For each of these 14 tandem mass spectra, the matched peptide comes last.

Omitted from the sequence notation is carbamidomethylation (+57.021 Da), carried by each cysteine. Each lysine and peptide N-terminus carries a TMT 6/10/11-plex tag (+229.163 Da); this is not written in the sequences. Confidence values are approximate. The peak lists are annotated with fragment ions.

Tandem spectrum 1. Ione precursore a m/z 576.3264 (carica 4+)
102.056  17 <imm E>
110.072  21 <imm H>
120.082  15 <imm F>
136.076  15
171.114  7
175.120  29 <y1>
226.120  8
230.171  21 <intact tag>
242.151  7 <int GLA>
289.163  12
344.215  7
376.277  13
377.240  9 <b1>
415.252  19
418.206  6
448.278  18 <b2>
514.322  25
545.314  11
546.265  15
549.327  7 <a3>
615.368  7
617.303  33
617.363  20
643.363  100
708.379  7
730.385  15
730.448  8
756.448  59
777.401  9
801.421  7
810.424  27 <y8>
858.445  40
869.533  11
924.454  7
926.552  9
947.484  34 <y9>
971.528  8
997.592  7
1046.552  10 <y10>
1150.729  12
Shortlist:
* FAEPLGSVLLVHGLAEHAGR - 0.90
Formula: C102[13C]4H169N28[15N]O28; Calculated monoisotopic mass: 2301.2796 Da; Taxon: Cupriavidus necator; Measured neutral mass: 2301.276 Da; Residues whose order the peaks leave open: E3-L10, G13-G19

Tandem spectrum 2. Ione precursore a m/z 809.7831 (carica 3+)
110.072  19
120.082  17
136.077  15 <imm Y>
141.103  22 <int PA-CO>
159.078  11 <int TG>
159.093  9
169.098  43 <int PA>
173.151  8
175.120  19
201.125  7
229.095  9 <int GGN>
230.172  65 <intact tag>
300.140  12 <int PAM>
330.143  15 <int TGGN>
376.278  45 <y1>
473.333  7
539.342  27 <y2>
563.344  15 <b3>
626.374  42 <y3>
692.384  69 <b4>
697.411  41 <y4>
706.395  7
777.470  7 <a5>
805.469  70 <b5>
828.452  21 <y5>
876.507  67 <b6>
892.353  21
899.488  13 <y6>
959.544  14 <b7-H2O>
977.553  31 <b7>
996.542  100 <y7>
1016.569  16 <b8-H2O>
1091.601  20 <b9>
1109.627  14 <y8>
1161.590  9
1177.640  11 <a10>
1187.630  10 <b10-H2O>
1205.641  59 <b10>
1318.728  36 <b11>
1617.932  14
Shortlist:
* YGIEIATGGNILPAMASYK - 0.99
Formula: C105[13C]8H181N23[15N]2O31S; Calculated monoisotopic mass: 2426.3285 Da; Taxon: Cupriavidus necator; Measured neutral mass: 2426.327 Da; Residues whose order the peaks leave open: Y1-I3

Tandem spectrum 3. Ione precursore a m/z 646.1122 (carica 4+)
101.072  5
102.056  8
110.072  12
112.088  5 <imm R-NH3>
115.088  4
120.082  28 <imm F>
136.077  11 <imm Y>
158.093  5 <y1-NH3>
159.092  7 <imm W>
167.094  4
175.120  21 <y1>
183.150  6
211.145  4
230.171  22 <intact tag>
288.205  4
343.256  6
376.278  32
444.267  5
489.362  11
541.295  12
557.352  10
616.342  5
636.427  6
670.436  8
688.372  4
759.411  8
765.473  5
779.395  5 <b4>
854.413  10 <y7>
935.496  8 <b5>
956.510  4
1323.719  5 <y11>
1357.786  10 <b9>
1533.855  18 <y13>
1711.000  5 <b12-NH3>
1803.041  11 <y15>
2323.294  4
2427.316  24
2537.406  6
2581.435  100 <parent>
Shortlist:
* TWFDRLPIVITRPFNYTGR - 0.90
Formula: C119[13C]4H186N31[15N]O29; Calculated monoisotopic mass: 2580.4168 Da; Measured neutral mass: 2580.420 Da; Residues whose order the peaks leave open: T1-D4, P7-I8, I10-R12, P13-G18

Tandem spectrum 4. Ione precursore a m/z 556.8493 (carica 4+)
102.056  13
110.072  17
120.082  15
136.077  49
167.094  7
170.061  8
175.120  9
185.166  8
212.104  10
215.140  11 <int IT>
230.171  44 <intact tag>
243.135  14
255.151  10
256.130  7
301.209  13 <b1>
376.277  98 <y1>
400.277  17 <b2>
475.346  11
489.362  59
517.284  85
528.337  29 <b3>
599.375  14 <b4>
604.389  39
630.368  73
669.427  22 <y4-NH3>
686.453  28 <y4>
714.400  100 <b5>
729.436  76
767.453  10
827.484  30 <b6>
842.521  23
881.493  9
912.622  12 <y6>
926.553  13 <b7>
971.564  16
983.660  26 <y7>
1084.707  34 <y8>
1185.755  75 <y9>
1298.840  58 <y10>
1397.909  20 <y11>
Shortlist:
* AVQADIVITTALIPGRK - 0.99
Formula: C95[13C]8H180N24[15N]2O27; Calculated monoisotopic mass: 2223.3720 Da; Measured neutral mass: 2223.368 Da; Residues whose order the peaks leave open: P14-R16

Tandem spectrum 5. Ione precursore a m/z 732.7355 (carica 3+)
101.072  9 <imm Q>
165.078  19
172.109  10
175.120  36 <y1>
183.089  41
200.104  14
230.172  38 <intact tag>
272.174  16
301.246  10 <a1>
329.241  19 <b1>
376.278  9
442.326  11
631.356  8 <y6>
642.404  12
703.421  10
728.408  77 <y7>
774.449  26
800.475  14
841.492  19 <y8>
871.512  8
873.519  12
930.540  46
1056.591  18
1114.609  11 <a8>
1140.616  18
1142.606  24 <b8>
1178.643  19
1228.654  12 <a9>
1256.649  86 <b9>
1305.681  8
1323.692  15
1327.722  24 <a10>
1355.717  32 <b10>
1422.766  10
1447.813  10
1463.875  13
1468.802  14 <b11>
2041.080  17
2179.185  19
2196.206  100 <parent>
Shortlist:
* VREQSPSENVLPSAQGIR - 0.90
Formula: C90[13C]4H159N28[15N]O31; Calculated monoisotopic mass: 2195.1861 Da; Taxon: Cupriavidus necator; Measured neutral mass: 2195.185 Da; Residues whose order the peaks leave open: R2-E8, S13-I17

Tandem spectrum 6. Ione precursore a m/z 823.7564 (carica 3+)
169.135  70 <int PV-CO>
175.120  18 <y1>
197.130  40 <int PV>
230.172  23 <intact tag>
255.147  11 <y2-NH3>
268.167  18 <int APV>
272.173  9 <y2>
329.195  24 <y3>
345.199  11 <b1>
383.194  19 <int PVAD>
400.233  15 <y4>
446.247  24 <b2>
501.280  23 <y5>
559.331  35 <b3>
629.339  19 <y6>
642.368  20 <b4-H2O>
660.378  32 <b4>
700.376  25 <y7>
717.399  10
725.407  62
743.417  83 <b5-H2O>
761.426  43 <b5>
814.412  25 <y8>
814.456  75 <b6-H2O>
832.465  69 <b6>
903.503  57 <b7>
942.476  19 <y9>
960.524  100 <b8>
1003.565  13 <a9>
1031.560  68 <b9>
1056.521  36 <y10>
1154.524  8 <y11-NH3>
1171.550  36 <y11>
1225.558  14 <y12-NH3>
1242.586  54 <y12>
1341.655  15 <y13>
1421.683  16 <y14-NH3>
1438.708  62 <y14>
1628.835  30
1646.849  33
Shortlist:
* DTLTTAAGAPVADNQNAQTAGPR - 0.99
Formula: C99[13C]4H170N31[15N]O38; Calculated monoisotopic mass: 2468.2458 Da; Taxon: Cupriavidus necator; Measured neutral mass: 2468.247 Da; Residues whose order the peaks leave open: none

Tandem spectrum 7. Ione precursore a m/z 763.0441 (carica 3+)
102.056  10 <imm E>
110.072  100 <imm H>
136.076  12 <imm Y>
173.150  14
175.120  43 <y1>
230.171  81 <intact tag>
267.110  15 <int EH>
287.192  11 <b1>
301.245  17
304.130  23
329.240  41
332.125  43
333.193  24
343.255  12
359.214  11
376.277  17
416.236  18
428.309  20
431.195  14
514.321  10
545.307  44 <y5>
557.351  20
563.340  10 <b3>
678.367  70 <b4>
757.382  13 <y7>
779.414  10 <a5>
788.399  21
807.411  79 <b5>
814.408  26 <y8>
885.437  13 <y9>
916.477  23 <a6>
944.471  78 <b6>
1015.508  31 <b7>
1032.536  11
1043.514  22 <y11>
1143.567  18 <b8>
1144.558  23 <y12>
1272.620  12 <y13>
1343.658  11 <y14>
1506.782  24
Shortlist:
* GYIDEHAQTGTAGPDAAIDR - 0.99
Formula: C94[13C]4H152N27[15N]O35; Calculated monoisotopic mass: 2286.1079 Da; Taxon: Cupriavidus necator; Measured neutral mass: 2286.110 Da; Residues whose order the peaks leave open: Y2-I3, G10-T11, P14-D15, A16-D19

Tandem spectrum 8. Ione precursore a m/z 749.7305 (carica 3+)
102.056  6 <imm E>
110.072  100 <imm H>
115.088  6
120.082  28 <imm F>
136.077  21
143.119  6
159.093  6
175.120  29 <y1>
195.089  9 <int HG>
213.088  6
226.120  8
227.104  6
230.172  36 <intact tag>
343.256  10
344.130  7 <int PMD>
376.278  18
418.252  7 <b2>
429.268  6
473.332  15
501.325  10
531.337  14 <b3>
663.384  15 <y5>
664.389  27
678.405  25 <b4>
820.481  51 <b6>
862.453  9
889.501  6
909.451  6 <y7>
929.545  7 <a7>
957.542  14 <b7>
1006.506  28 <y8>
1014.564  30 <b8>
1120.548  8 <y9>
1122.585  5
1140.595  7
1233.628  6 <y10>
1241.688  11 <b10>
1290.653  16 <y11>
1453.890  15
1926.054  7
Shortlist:
* STLFAAHGLNPMDLFVER - 0.99
Formula: C99[13C]4H160N25[15N]O28S; Calculated monoisotopic mass: 2246.1721 Da; Taxon: Cupriavidus necator; Measured neutral mass: 2246.170 Da; Residues whose order the peaks leave open: S1-T2, M12-D13, L14-E17

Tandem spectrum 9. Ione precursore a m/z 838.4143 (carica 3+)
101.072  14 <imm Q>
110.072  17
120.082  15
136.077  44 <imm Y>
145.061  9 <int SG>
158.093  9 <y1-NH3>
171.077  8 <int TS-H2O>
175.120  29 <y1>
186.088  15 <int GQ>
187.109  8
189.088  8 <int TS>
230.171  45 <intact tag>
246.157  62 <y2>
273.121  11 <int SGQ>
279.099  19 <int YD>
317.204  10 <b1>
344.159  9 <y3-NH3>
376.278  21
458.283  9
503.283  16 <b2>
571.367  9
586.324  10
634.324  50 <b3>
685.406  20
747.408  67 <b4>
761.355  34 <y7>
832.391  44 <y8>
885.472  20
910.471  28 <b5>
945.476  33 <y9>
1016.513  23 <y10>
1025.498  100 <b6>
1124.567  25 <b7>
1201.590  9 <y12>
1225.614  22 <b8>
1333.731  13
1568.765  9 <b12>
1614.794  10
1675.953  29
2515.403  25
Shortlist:
* SWMLYDVTSGQALASQNADAR - 0.99
Formula: C105[13C]4H170N29[15N]O36S; Calculated monoisotopic mass: 2512.2219 Da; Taxon: Cupriavidus necator; Measured neutral mass: 2512.221 Da; Residues whose order the peaks leave open: G10-Q11, S15-D19

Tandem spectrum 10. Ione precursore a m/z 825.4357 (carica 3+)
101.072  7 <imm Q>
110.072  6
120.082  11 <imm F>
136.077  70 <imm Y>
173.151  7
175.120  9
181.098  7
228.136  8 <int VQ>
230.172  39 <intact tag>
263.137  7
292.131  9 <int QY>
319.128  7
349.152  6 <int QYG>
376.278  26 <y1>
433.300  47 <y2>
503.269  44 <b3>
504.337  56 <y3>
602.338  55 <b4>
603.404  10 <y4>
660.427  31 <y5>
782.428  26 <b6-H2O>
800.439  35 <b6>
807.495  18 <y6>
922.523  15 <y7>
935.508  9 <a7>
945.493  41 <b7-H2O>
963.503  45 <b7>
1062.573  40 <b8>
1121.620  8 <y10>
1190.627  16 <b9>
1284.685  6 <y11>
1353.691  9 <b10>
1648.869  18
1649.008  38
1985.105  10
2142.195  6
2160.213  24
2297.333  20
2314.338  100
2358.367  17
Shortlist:
* ASDVPTYVQYGAADFGVAGK - 0.99
Formula: C107[13C]8H174N24[15N]2O34; Calculated monoisotopic mass: 2473.2895 Da; Taxon: Cupriavidus necator; Measured neutral mass: 2473.285 Da; Residues whose order the peaks leave open: A1-D3, P5-T6, G11-A13

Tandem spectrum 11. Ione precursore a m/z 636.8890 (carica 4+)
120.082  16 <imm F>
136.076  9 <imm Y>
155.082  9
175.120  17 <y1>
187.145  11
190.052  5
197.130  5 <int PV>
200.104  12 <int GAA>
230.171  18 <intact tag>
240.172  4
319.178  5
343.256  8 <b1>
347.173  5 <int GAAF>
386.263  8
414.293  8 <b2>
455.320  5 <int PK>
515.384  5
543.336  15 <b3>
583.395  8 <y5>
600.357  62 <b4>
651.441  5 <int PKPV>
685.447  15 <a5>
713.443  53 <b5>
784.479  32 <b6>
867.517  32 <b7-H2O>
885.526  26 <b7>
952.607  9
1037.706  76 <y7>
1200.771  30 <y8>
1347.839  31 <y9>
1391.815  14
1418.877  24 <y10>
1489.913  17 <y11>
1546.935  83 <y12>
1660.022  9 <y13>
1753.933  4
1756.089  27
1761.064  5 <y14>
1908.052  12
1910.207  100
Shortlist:
* LAEGIATIGAAFYPKPVIVR - 0.99
Formula: C115[13C]8H200N26[15N]2O29; Calculated monoisotopic mass: 2543.5245 Da; Taxon: Cupriavidus necator; Measured neutral mass: 2543.527 Da; Residues whose order the peaks leave open: P14-K15, P16-V19

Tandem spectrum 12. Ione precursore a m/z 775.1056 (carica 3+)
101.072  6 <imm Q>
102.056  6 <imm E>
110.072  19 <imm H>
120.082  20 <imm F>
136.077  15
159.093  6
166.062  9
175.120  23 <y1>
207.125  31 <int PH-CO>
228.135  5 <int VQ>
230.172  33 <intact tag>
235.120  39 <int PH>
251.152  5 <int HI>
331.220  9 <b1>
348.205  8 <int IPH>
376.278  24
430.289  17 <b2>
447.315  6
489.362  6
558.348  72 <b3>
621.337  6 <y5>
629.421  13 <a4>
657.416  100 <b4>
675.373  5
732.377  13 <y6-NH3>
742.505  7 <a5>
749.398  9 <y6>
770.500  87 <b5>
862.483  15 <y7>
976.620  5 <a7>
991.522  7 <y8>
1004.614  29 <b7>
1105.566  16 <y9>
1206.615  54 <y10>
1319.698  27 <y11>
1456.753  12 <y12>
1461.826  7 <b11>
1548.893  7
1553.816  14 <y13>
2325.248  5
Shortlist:
* TVQVIPHITNEIQAFVER - 0.99
Formula: C102[13C]4H172N27[15N]O30; Calculated monoisotopic mass: 2322.2899 Da; Taxon: Cupriavidus necator; Measured neutral mass: 2322.295 Da; Residues whose order the peaks leave open: A14-E17

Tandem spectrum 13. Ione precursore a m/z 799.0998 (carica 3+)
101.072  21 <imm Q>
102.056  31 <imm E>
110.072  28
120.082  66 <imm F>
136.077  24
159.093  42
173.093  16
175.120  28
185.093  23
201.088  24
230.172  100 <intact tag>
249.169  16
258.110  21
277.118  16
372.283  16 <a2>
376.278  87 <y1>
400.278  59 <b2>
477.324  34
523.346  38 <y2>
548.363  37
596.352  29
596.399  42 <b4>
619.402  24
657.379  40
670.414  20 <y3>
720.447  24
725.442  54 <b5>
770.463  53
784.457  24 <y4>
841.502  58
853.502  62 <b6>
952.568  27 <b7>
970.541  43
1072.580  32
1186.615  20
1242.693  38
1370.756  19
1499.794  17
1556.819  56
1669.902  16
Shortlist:
* GIPVEQVAEQTTENFFK - 0.99
Formula: C103[13C]8H173N23[15N]2O33; Calculated monoisotopic mass: 2394.2837 Da; Taxon: Cupriavidus necator; Measured neutral mass: 2394.278 Da; Residues whose order the peaks leave open: G1-I2, P3-V4, A8-E13

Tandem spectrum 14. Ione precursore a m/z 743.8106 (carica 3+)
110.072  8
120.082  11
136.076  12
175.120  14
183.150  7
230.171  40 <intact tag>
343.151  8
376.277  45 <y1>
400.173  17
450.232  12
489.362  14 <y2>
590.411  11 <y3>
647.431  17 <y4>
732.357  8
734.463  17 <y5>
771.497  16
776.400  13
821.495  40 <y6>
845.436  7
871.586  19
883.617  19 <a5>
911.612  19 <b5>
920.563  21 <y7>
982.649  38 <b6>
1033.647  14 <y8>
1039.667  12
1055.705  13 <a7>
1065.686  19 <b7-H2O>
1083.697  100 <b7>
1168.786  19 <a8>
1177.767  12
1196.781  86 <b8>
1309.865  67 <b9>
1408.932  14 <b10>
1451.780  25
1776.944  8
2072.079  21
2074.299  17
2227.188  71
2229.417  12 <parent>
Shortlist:
* GKGPIATILVSSGTLK - 0.99
Formula: C93[13C]12H184N21[15N]3O27; Calculated monoisotopic mass: 2228.4076 Da; Taxon: Cupriavidus necator; Measured neutral mass: 2228.410 Da; Residues whose order the peaks leave open: G1-I5

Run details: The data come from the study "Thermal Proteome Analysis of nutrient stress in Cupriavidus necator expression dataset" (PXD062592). The sample comes from Cupriavidus necator H16. The enzyme used for digestion was trypsin. Tandem mass spectra were obtained on Q Exactive. The peak lists were processed by MaxQuant, which moves fragments of known charge to their 1+ m/z.